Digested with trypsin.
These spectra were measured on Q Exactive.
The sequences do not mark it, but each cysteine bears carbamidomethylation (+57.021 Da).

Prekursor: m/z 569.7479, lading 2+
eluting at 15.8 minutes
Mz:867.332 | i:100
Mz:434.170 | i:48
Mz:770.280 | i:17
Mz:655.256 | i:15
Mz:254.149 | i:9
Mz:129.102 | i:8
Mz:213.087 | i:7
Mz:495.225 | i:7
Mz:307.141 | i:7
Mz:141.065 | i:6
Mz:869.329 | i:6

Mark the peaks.
307.14 is y2 +CK; 495.23 is y4 +ST; 655.26 is y5 +C; 770.28 is y6 +D; 867.33 is y7 +P; 434.17 is y7 2+; 129.10 is y1-H2O; 141.07 is b2-H2O; 254.15 is b3-H2O; 213.09 is int(PD)

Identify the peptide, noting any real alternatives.
- GTIPDCSTCK 99%

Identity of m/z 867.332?
What appears at m/z 867.332 is y7, namely the last 7 residues (PDCSTCK), charge 1+.

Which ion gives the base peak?
Assignment for m/z 867.332: y7, i.e. the last 7 residues (PDCSTCK), charge 1+.

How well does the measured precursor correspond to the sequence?
Referenced to the computed m/z of 569.7470, the error is +1.6 ppm.

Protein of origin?
Integrin alpha-1 (ITGA1, A0A8C0R9C3), residues 1086 to 1095.